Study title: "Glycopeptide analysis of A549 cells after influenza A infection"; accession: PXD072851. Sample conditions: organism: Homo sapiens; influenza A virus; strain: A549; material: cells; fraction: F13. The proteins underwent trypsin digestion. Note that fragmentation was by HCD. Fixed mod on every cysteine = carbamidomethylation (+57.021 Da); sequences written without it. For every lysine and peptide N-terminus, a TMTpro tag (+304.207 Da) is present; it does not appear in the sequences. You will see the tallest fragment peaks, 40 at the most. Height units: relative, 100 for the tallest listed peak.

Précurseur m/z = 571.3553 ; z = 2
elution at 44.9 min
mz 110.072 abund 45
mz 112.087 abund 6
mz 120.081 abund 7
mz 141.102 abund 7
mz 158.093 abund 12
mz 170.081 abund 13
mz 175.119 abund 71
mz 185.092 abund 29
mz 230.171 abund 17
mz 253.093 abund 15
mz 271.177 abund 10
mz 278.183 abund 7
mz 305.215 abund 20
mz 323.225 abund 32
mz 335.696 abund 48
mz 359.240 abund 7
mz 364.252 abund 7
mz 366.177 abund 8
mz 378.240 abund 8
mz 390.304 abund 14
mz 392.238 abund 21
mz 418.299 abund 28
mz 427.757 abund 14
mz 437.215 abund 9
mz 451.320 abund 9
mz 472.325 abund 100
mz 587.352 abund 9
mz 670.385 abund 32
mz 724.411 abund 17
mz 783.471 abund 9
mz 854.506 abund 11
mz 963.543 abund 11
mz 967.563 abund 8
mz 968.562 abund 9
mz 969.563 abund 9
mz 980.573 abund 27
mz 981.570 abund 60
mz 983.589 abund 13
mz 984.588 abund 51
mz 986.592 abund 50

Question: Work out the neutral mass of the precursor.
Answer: First m/z − 1.00728, then × 2: 1140.696 Da.

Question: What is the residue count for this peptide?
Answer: Its length is 7 residues.

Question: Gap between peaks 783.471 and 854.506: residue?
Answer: The peaks are 71.035 apart, matching alanine (A) with residue mass 71.037.

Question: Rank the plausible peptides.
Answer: IHDLALR (very high)

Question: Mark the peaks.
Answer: 472.33 -> y4 | 175.12 -> y1 | 110.07 -> imm H | 670.39 -> b3 | 418.30 -> b1 | 392.24 -> b4++ | 305.22 -> tag ion | 724.41 -> y6 | 253.09 -> int HD | 390.30 -> a1 | 427.76 -> b5++ | 158.09 -> y1-NH3 | 854.51 -> b5 | 271.18 -> y2-NH3 | 437.22 -> int HDLA | 587.35 -> y5 | 783.47 -> b4 | 366.18 -> int HDL | 359.24 -> y3 | 112.09 -> imm R-NH3

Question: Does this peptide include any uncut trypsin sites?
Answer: The peptide contains none.